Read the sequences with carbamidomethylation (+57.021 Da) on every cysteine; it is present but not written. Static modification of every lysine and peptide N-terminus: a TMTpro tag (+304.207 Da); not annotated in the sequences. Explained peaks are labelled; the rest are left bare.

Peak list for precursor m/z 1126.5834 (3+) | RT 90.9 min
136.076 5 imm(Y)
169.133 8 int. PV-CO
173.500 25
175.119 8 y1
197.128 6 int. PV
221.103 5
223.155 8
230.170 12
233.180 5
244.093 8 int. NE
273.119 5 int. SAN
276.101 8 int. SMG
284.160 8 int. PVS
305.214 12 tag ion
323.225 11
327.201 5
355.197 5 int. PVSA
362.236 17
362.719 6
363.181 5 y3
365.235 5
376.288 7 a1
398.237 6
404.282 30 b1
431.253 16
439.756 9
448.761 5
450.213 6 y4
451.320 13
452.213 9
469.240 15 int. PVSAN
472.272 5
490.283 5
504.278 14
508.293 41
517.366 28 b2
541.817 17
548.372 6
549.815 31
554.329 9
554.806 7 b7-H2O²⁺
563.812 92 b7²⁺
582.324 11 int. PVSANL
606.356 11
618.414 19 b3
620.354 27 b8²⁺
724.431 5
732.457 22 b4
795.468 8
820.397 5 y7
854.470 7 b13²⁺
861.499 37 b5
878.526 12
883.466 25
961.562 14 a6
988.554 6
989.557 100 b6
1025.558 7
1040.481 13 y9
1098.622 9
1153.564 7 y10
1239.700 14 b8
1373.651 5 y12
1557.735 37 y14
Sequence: VLTNEQHIPVSANLPSGYLGYQELSMGR (99%)
Modified residues: only the fixed ones; Chemical formula: C143[13C]7H238N38[15N]2O46S; Monoisotopic mass: 3376.7410 Da; Mass error: -3.7 ppm; Cleavages seen: 17 of 27

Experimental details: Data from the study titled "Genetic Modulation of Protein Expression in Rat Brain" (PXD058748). In terms of species, the sample is from Rattus norvegicus. Sample details: material: whole brain. Peptides were produced with trypsin as the protease. Instrument and fragmentation method: Orbitrap Fusion, HCD.